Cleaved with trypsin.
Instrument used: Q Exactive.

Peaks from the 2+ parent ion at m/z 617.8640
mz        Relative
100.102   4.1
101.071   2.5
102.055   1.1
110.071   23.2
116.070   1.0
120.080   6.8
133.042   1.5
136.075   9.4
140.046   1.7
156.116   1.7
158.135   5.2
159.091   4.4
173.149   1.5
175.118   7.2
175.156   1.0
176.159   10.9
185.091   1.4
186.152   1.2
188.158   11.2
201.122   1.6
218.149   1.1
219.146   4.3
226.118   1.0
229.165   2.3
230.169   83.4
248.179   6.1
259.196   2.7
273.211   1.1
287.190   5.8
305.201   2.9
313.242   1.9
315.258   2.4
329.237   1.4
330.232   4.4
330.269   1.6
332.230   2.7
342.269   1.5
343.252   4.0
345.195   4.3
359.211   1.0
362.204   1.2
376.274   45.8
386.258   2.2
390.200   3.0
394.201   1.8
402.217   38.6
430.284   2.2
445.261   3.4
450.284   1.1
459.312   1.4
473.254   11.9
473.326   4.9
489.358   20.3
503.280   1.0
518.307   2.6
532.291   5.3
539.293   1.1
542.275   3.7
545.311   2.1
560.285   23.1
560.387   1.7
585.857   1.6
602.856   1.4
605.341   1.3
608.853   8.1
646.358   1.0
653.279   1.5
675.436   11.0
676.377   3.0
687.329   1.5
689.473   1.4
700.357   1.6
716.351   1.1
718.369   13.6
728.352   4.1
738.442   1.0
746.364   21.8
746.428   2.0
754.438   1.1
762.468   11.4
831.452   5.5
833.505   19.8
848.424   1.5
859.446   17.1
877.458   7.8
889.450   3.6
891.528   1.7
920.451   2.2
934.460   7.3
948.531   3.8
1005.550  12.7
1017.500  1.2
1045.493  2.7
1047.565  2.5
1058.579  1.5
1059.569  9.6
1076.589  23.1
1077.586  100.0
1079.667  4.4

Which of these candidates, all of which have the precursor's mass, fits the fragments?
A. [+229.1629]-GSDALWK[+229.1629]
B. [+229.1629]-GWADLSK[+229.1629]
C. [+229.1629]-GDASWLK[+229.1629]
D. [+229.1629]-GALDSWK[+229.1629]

Choose C, [+229.1629]-GDASWLK[+229.1629]. Counting the matched b and y ions gives 6 for A, 5 for B, 12 for C and 4 for D.

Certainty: 99%
Fragment matches: y1 = 376.274, y2 = 489.358, y3 = 675.436, y4 = 762.468, y5 = 833.505, y6 = 948.531, b1 = 287.190, b2 = 402.217, b3 = 473.254, b4 = 560.285, b5 = 746.364, b6 = 859.446, b4-18 = 542.275, b5-18 = 728.352, a1 = 259.196, a3 = 445.261, a4 = 532.291, a5 = 718.369, a6 = 831.452, parent-18^2+ = 608.853, Imm-W = 159.091, intact tag = 230.169